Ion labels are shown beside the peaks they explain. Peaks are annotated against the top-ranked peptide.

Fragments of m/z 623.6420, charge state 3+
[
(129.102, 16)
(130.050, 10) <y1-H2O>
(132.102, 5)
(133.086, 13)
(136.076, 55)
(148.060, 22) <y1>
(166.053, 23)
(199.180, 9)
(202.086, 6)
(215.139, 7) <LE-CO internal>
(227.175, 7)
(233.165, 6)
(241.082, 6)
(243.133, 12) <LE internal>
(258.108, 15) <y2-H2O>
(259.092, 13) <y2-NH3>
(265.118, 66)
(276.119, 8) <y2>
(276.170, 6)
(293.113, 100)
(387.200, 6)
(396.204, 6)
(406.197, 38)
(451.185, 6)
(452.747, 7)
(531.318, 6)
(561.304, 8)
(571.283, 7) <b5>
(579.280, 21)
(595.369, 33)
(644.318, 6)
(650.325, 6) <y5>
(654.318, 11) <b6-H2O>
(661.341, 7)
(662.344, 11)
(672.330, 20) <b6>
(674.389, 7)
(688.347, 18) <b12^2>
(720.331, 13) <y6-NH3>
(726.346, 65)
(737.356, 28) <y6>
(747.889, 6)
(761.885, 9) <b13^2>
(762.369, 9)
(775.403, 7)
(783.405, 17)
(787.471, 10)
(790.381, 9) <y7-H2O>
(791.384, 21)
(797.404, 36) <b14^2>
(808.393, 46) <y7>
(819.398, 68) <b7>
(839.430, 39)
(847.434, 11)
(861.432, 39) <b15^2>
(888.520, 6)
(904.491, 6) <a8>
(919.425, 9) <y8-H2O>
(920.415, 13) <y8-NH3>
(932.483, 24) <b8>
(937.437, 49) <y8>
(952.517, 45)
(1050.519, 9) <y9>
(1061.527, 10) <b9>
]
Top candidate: ADREVTFLEASRFAQE - 99%
Molecular formula: C81H125N23O28
Monoisotopic mass: 1867.9064 Da
Precursor error: -1.2 ppm
Protein: Ras-related protein Rab-4A (RAB4A, P20338)
Neutral mass: 1867.904 Da
Likely also present: YELLFKEGVM(+15.99) (2+, m/z 622.81): y1 166.053, b2 293.113, b3 406.197, y4 451.185, y5 579.280, y6 726.346, y7 839.430, y8 952.517

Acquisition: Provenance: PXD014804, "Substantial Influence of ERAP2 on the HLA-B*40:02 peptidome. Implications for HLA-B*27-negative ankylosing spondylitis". The analysed material came from Homo sapiens. The sample: strain: HMy2.C1R transfected with HLA-B*40:02; material: B lymphoblastoid cells; extract: HLA class I-bound peptides (W6/32 immunoaffinity, acid elution). The workflow contained no protease digestion step. Run on Q Exactive, fragmented with HCD.